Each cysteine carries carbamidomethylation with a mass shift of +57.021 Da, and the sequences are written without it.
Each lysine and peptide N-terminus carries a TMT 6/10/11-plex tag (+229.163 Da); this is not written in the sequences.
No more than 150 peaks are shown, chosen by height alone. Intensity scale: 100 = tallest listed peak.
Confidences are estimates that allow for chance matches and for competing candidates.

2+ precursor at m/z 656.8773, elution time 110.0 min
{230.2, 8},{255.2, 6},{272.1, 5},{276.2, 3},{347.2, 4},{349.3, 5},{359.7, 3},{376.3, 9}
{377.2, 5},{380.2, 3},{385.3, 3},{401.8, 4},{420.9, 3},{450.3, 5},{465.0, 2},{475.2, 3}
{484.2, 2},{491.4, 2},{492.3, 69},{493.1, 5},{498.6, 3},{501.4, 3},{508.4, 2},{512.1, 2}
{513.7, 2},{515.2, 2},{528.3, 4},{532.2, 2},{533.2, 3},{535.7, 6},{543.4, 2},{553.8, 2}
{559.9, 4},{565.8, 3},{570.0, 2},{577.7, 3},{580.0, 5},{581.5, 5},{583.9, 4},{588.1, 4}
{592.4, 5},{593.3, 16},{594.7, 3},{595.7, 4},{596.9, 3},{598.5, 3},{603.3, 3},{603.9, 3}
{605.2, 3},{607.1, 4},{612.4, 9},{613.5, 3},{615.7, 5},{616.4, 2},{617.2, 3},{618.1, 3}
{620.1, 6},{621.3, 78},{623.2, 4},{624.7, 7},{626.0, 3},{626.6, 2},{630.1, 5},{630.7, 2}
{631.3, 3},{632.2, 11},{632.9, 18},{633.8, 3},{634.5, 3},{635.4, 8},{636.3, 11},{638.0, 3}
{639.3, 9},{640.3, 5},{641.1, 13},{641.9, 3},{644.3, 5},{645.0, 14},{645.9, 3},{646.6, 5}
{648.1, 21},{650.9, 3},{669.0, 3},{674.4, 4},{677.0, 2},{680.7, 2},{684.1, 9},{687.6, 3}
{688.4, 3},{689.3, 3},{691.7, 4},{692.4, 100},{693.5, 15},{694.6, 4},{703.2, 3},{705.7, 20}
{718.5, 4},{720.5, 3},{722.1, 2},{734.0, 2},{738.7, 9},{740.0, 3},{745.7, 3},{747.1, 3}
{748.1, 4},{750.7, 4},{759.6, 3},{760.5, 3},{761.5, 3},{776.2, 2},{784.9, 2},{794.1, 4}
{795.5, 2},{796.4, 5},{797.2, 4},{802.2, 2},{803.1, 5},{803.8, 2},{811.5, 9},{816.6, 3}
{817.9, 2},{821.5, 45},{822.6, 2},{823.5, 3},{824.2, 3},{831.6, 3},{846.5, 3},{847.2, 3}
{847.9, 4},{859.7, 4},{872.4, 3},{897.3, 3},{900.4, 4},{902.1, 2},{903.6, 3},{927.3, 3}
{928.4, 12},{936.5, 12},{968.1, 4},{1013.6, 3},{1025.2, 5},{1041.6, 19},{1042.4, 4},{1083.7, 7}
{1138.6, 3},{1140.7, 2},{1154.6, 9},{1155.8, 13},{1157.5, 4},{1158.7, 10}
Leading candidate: FDEPPLLPR
Match probability: 0.99
Lower-ranked matches: none found
Calculated monoisotopic mass: 1311.7390 Da
Precursor mass error: +0.8 ppm
Share of listed intensity explained: 42%
Organism: Paratrimastix pyriformis
Residues the ladder does not order: P4-L6
Assignments:
y2-NH3 255.2
y2 272.1
y3 385.3
b2 492.3
b2 isotope 493.1
a3 593.3
b3-H2O 603.3
b3 621.3
prec-H2O 2+ 648.1
y6 692.4
y6 isotope 693.5
y7 821.5
y7 isotope 822.6
b6 928.4
y8 936.5
b7 1041.6
b7 isotope 1042.4
b8 1138.6

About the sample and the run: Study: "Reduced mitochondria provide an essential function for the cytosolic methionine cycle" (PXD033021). The sample was taken from Paratrimastix pyriformis. Proteins were cut into peptides with trypsin. Tandem mass spectra were obtained on Orbitrap Fusion by means of CID fragmentation. Fragments were measured at unit resolution, so match them within 0.5 m/z.